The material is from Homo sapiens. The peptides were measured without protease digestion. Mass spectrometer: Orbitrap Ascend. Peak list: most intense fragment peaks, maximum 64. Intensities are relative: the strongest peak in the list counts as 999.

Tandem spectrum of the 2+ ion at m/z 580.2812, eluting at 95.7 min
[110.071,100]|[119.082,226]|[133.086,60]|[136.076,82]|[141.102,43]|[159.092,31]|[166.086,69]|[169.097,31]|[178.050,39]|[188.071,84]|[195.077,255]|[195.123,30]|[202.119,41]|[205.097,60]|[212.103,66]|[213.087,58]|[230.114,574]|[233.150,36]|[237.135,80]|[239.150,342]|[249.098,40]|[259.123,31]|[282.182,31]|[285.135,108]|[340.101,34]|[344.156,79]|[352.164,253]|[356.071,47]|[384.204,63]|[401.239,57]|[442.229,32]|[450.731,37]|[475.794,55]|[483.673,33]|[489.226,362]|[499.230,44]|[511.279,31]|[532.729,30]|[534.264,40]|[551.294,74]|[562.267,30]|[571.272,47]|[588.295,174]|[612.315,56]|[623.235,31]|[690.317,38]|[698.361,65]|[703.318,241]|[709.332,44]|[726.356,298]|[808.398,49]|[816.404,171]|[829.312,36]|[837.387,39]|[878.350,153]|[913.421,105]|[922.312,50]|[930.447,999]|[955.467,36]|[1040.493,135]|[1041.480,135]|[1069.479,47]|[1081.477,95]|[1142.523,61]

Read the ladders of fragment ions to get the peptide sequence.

The precursor at m/z 580.2812, charge 2+, has a neutral mass of 1158.548 Da.

Reading the y ions from the C-terminus, with water plus a proton (19.018) as the start:
y1 205.097: +186.079 = W
y2 352.164: +147.067 = F
y3 489.226: +137.062 = H
y4 588.295: +99.069 = V
y5 703.318: +115.023 = D
y6 816.404: +113.086 = L/I
y7 930.447: +114.043 = N
The gap from the last y ion to the whole peptide (MH+) is 229.11, which corresponds to a gap that fits Q + T (order open)

Here is the b series, read from the N-terminus and starting from a proton (1.007):
b2 230.114: +229.107 = a gap that fits Q + T (order open)
b3 344.156: +114.042 = N
b? 808.398: +464.242 = an unresolved gap
b? 955.467: +147.069 = F
From the last b ion to the whole peptide (MH+, less water): 186.08 = W

These singly charged ions give only part of the sequence: [gap 229.107]NLDVHFW. Each L may be isoleucine.

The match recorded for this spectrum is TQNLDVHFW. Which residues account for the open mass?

The gap of 229.107 is TQ, calculated 229.106.
Its calculated mass is 1158.546 Da, and the precursor gives 1158.548.

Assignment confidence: 99%
Annotation: 110.071 is H immonium, 159.092 is W immonium, 202.119 is a2, 205.097 is y1, 212.103 is b2-H2O, 213.087 is b2-NH3, 230.114 is b2, 237.135 is internal VH, 285.135 is internal HF, 344.156 is b3, 352.164 is y2, 384.204 is internal VHF, 442.229 is internal NLDV, 489.226 is y3, 499.230 is internal DVHF, 571.272 is precursor-H2O++, 588.295 is y4, 703.318 is y5, 808.398 is b7, 816.404 is y6, 913.421 is y7-NH3, 930.447 is y7, 955.467 is b8, 1040.493 is y8-H2O, 1041.480 is y8-NH3